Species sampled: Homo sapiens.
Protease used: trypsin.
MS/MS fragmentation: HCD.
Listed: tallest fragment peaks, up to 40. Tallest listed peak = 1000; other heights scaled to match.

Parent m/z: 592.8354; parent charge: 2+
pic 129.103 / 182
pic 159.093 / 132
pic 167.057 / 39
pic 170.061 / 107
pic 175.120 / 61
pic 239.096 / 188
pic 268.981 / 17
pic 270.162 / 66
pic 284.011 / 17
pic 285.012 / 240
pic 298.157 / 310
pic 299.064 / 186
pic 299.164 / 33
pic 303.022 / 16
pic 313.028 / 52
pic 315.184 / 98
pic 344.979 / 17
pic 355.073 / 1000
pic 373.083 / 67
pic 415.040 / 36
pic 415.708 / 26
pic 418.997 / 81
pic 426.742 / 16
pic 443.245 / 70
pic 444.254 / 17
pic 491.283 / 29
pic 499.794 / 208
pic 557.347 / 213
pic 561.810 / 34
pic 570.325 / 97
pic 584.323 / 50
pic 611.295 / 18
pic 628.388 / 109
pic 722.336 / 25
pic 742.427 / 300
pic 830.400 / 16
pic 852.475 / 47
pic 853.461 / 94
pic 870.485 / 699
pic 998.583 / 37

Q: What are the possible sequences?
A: WKQNAPTLAR [0.99]

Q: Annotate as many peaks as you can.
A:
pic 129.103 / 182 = unknown
pic 159.093 / 132 = imm W
pic 167.057 / 39 = unknown
pic 170.061 / 107 = unknown
pic 175.120 / 61 = y1+
pic 239.096 / 188 = unknown
pic 268.981 / 17 = unknown
pic 270.162 / 66 = unknown
pic 284.011 / 17 = unknown
pic 285.012 / 240 = unknown
pic 298.157 / 310 = b2-NH3+
pic 299.064 / 186 = unknown
pic 299.164 / 33 = unknown
pic 303.022 / 16 = unknown
pic 313.028 / 52 = unknown
pic 315.184 / 98 = b2+
pic 344.979 / 17 = unknown
pic 355.073 / 1000 = unknown
pic 373.083 / 67 = unknown
pic 415.040 / 36 = unknown
pic 415.708 / 26 = unknown
pic 418.997 / 81 = unknown
pic 426.742 / 16 = y8-H2O++
pic 443.245 / 70 = b3+
pic 444.254 / 17 = unknown
pic 491.283 / 29 = y9-NH3++
pic 499.794 / 208 = y9++
pic 557.347 / 213 = y5+
pic 561.810 / 34 = unknown
pic 570.325 / 97 = unknown
pic 584.323 / 50 = p-NH3++
pic 611.295 / 18 = b5-NH3+
pic 628.388 / 109 = y6+
pic 722.336 / 25 = unknown
pic 742.427 / 300 = y7+
pic 830.400 / 16 = unknown
pic 852.475 / 47 = y8-H2O+
pic 853.461 / 94 = y8-NH3+
pic 870.485 / 699 = y8+
pic 998.583 / 37 = y9+

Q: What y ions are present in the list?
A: y1, y5, y6, y7, y8 and y9.

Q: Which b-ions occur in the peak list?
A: b2 and b3.

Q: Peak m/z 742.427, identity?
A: The ion y7+ gives the peak at m/z 742.427; it corresponds to the last 7 residues (NAPTLAR), charge 1+.

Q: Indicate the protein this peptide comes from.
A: COMM domain-containing protein 7 (COMMD7, Q86VX2), residues 113 to 122.